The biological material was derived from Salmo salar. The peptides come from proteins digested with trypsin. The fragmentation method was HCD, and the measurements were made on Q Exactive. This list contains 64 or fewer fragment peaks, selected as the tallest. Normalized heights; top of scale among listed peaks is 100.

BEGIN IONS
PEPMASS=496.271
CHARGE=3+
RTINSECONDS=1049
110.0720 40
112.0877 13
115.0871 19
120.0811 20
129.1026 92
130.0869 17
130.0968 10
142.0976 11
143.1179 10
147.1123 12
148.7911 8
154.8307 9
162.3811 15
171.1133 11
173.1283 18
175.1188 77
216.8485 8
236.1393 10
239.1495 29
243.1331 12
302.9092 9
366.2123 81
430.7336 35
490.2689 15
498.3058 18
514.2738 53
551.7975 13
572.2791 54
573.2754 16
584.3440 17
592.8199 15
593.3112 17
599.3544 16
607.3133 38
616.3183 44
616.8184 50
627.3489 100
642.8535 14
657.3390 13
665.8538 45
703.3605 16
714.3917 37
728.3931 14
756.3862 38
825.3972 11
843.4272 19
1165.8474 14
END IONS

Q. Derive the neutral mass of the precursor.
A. The neutral mass is 1485.791 Da, from (m/z − 1.00728) × 3.

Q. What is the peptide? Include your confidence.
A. VRELEESLARER
Certainty: secure, 99%

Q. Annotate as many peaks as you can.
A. 112.0877 imm(R-NH3), 120.0811 b2-NH3^2+, 175.1188 y1, 239.1495 b2-NH3, 243.1331 internal EL, 366.2123 y6^2+, 430.7336 y7^2+, 490.2689 parent-H2O^3+, 498.3058 b4, 514.2738 b9^2+, 551.7975 y9^2+, 599.3544 a5, 607.3133 y10-H2O^2+, 616.3183 y10^2+, 616.8184 y10^2+ iso1, 627.3489 b5, 714.3917 y6-NH3, 728.3931 a6, 756.3862 b6, 825.3972 b7-H2O, 843.4272 b7